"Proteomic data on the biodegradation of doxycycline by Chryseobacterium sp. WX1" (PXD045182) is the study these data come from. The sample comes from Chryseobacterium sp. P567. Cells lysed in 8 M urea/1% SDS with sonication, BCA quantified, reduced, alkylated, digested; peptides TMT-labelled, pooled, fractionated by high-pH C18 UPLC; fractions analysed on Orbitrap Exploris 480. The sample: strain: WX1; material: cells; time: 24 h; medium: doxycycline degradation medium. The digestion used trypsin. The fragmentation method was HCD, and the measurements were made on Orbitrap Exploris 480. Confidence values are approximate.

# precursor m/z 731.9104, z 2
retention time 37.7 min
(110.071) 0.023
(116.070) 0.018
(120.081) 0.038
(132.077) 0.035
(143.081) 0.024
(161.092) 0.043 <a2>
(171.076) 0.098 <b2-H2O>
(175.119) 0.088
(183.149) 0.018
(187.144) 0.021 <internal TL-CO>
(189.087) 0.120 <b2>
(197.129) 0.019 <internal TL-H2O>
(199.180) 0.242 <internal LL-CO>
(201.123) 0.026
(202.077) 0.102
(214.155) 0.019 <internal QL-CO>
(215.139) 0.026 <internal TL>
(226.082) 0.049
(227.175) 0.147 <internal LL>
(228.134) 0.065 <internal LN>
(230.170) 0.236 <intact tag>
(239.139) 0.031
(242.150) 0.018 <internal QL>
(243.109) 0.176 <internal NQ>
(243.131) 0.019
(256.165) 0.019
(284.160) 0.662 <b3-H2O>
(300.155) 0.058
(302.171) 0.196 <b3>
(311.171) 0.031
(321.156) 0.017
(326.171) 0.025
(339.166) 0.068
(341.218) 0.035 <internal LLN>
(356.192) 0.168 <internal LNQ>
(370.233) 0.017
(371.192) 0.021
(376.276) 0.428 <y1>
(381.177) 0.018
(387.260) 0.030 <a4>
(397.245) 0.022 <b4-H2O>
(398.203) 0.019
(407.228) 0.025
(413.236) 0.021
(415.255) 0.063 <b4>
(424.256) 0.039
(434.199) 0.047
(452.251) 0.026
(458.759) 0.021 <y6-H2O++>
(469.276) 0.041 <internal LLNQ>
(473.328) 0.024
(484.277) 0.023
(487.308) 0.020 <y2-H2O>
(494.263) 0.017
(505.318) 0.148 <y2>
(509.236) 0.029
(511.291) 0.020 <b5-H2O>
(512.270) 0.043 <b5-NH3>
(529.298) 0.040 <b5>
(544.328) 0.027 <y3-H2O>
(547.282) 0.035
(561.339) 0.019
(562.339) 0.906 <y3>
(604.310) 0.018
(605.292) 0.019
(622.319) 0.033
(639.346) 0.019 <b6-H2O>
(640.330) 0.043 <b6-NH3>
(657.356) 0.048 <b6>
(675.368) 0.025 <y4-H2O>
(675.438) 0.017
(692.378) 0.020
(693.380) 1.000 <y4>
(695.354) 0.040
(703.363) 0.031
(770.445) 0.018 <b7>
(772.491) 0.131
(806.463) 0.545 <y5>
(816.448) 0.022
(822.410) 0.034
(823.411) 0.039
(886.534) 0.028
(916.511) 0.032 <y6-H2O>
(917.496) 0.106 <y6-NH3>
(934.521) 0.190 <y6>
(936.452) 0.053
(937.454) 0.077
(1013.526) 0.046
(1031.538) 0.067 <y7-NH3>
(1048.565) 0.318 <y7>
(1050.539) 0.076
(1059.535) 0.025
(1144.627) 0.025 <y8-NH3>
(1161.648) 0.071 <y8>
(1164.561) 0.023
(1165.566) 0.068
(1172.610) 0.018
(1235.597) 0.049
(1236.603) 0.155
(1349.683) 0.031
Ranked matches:
1. STLLNQLMGEK[+229.1629]	confident
Elemental formula: C60[13C]4H112N15[15N]O20S
Calculated mass: 1461.8064 Da
Error: -0.1 ppm
Explained intensity: 76%
Stretches of unproven order: S1-T2